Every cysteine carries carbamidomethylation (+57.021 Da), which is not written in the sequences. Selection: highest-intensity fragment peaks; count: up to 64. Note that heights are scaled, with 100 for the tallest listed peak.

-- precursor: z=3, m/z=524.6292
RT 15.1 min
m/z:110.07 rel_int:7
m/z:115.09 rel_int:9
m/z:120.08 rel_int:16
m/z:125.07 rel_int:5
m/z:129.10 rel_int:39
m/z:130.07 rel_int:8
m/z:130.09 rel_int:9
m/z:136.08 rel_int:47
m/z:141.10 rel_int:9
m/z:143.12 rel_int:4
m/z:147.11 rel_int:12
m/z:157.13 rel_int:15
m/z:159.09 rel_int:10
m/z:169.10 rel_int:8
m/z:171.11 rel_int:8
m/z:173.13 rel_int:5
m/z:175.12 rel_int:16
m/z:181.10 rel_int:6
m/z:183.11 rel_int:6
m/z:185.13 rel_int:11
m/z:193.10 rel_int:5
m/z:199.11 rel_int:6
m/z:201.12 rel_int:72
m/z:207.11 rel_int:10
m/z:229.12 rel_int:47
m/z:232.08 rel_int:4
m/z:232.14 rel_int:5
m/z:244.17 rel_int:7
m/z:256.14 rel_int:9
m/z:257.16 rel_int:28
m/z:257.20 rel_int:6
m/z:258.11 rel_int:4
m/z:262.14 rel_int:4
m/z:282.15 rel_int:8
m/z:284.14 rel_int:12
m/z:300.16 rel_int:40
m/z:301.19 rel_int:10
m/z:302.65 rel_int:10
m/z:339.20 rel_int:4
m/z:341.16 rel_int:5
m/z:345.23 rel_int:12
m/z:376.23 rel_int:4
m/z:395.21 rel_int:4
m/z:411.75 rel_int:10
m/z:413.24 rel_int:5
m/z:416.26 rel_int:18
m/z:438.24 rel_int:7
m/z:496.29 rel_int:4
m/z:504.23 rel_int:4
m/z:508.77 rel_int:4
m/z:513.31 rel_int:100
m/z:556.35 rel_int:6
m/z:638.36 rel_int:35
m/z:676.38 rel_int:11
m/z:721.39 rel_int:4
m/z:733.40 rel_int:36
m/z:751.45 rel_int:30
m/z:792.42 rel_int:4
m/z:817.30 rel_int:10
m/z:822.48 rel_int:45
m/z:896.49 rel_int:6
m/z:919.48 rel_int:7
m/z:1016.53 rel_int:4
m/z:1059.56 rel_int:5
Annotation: 129.10 [b2++], 136.08 [imm. Y], 159.09 [imm. W], 175.12 [y1], 232.14 [y2], 257.16 [y5++], 257.20 [b2], 282.15 [PTT-H2O internal], 300.16 [PTT internal], 339.20 [PALG internal], 341.16 [PWG internal], 345.23 [y3], 416.26 [y4], 496.29 [y5-NH3], 508.77 [y9++], 513.31 [y5], 556.35 [b5], 676.38 [y6], 733.40 [y7], 896.49 [b8], 919.48 [y8], 1016.53 [y9], 1059.56 [b9]
Rank 1: KKPTTPWGYPALGR
Estimated probability: 99%
Alternatives: none close
Elemental formula: C74H114N20O18
Monoisotopic mass: 1570.8620 Da
Error: +2.4 ppm
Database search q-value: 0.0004
Order not fixed by the main ion series: P3-T5

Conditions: Taxon: Brachypodium distachyon. Peptides were produced with trypsin as the protease. Acquisition: HCD on Q Exactive HF.